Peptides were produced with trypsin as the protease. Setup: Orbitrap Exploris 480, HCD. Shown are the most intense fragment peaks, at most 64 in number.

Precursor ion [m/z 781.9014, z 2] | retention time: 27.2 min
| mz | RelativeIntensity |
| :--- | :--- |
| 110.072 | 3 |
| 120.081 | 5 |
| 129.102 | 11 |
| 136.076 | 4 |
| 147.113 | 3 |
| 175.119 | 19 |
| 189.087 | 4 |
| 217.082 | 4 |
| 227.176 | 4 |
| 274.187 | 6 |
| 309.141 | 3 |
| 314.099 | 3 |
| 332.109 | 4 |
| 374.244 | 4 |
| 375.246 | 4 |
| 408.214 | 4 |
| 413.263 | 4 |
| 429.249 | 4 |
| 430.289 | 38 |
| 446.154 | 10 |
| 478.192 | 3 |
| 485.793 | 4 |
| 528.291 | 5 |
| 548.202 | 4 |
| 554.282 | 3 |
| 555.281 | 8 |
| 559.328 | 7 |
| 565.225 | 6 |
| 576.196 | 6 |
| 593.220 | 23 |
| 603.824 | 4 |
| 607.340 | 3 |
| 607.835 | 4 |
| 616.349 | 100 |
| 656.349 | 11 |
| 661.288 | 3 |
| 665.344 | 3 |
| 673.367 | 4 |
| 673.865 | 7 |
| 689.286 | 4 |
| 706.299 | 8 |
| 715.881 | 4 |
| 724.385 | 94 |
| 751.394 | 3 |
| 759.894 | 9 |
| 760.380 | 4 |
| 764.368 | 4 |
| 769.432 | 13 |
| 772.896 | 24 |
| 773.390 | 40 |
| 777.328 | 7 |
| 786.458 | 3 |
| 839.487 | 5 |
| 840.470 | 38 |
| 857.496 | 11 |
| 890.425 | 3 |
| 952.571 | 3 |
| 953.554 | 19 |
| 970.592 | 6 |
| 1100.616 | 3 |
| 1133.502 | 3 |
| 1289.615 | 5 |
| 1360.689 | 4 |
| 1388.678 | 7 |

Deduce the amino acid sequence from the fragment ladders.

The precursor ion at m/z 781.9014 carries charge 2+, so its neutral mass is 1561.788 Da.

y series from the C-terminal end, starting value H2O + H+ (19.018):
y1 175.119: +156.101 = R
y2 274.187: +99.068 = V
y3 430.289: +156.102 = R
y5 673.367: +243.078 = possibly D + Q, or E + N (order not shown)
y6 786.458: +113.091 = L/I
y7 857.496: +71.038 = A
Whole peptide (MH+) minus the last y ion: 705.30 = residues not identified by this step

b-ion series, N-terminus onward, starting at 1.007 (a proton):
b2 217.082: +216.075 = possibly C + L/I, or D + T, or E + S (order not shown)
b3 332.109: +115.027 = D
b4 446.154: +114.045 = N
b5 593.220: +147.066 = F
b6 706.299: +113.079 = L/I
b8 890.425: +184.126 = possibly A + L/I (order not shown)
b10 1133.502: +243.077 = possibly D + Q, or E + N (order not shown)
b11 1289.615: +156.113 = R
b12 1388.678: +99.063 = V
The gap from the last b ion to the whole peptide (MH+, less water) is 156.11, which corresponds to R

What the steps support is {216.075}DNFLAL{243.077}RVR; they leave the rest open. L stands for leucine or isoleucine, which have the same mass.

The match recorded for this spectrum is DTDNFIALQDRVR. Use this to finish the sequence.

- DT: calculated 216.075, observed 216.075
- QD: calculated 243.086, observed 243.077
Total: 1561.785 Da calculated, 1561.788 Da from the precursor.

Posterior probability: 0.99
Fragment assignments:
175.119: y1
274.187: y2
430.289: y3
673.367: y5
786.458: y6
857.496: y7
429.249: y7(2+)
485.793: y8(2+)
559.328: y9(2+)
616.349: y10(2+)
673.865: y11(2+)
724.385: y12(2+)
217.082: b2
332.109: b3
446.154: b4
593.220: b5
706.299: b6
890.425: b8
1133.502: b10
1289.615: b11
1388.678: b12
413.263: y3-17
528.291: y4-17
656.349: y5-17
769.432: y6-17
839.487: y7-18
840.470: y7-17
952.571: y8-18
953.554: y8-17
1100.616: y9-17
607.340: y10-18(2+)
607.835: y10-17(2+)
665.344: y11-17(2+)
314.099: b3-18
576.196: b5-17
189.087: a2
565.225: a5
1360.689: a12
772.896: prec-18(2+)
773.390: prec-17(2+)
478.192: TDNF internal
120.081: imm(F)